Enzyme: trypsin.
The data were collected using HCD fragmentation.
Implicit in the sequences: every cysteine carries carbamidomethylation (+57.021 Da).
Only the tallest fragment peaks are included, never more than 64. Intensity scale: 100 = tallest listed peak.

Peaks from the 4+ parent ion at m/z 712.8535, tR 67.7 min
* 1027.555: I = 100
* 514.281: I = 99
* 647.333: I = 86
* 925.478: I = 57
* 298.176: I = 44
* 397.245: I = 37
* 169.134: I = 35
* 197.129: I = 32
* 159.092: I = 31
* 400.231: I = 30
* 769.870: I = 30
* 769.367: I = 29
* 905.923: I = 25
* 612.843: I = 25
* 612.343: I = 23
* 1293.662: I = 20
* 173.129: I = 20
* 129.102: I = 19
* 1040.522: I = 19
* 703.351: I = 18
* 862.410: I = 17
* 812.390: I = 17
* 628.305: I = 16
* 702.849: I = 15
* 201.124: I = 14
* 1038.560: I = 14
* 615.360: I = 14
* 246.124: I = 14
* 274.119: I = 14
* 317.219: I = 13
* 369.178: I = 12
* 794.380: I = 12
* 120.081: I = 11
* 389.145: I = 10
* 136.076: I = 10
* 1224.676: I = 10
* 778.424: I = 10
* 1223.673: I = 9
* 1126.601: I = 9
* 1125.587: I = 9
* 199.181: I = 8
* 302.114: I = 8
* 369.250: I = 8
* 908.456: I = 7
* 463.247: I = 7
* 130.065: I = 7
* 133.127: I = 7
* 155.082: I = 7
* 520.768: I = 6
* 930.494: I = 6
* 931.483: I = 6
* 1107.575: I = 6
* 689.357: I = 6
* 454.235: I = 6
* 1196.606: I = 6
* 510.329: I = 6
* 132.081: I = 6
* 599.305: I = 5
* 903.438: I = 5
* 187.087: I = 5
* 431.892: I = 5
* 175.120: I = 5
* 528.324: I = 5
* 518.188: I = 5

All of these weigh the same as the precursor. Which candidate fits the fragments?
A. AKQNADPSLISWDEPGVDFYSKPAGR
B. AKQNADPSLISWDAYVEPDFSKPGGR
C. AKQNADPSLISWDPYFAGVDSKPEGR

A

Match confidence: confident, 99%
Ions assigned: imm. F = 120.081 | imm. Y = 136.076 | int. PG = 155.082 | imm. W = 159.092 | int. SL-CO = 173.129 | y(1) = 175.120 | int. SL = 201.124 | int. SW-CO = 246.124 | int. SW = 274.119 | int. PSL = 298.176 | int. WD = 302.114 | int. PGVD = 369.178 | int. SWD = 389.145 | y(4) = 400.231 | y(12)+++ = 431.892 | b(9)-H2O++ = 454.235 | b(9)++ = 463.247 | int. SWDE = 518.188 | y(9)++ = 520.768 | y(5) = 528.324 | y(6) = 615.360 | b(6) = 628.305 | y(12)++ = 647.333 | y(13)-H2O++ = 702.849 | y(13)-NH3++ = 703.351 | y(14)++ = 769.367 | b(14)-NH3++ = 769.870 | y(7) = 778.424 | b(8)-H2O = 794.380 | b(8) = 812.390 | y(15)++ = 862.410 | y(16)++ = 905.923 | b(9)-NH3 = 908.456 | b(9) = 925.478 | b(10) = 1038.560 | y(9) = 1040.522 | b(11)-H2O = 1107.575 | b(11) = 1125.587 | y(11) = 1196.606 | y(12) = 1293.662